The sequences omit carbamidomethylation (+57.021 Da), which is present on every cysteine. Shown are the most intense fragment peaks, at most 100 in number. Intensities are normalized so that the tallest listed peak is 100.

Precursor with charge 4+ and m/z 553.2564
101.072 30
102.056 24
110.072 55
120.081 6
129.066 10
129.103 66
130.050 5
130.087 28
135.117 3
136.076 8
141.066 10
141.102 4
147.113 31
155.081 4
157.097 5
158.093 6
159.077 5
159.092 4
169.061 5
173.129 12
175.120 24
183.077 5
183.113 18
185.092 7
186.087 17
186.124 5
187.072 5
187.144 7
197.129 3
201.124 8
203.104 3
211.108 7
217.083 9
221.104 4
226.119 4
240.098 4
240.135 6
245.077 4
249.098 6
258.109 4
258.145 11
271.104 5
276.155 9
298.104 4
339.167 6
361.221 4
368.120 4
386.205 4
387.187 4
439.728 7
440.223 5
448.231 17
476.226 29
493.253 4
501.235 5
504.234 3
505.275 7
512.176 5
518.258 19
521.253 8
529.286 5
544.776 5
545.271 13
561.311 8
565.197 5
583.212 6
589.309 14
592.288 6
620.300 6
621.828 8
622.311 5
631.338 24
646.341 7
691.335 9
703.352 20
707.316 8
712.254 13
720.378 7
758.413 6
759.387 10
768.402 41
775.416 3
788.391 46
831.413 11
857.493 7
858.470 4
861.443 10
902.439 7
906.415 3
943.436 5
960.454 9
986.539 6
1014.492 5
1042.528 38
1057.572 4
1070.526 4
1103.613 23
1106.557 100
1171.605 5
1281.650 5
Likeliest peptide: DDHGSAEAGQANAEVERPQTK
P(correct): 99%
Calculated monoisotopic mass: 2208.9996 Da; Stretches of unproven order: D1-H3, G4-S5, A8-Q10, E16-T20
Assigned peaks: 101.072 [immonium Q] | 102.056 [immonium E] | 110.072 [immonium H] | 129.103 [y1-H2O] | 130.087 [y1-NH3] | 147.113 [y1] | 368.120 [b3] | 512.176 [b5] | 529.286 [y9^2] | 565.197 [b6-H2O] | 583.212 [b6] | 621.828 [y11^2] | 712.254 [b7] | 758.413 [y6] | 857.493 [y7] | 986.539 [y8] | 1057.572 [y9] | 1171.605 [y10]

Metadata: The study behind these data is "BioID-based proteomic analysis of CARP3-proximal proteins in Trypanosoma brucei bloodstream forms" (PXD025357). Sample origin: Trypanosoma brucei. Recorded for this sample: material: cells; time: bloodstream form. Cleaved with trypsin. What were the spectra measured on? Q Exactive. Processing: isotope clusters collapsed and converted to charge 1; other peaks left as measured.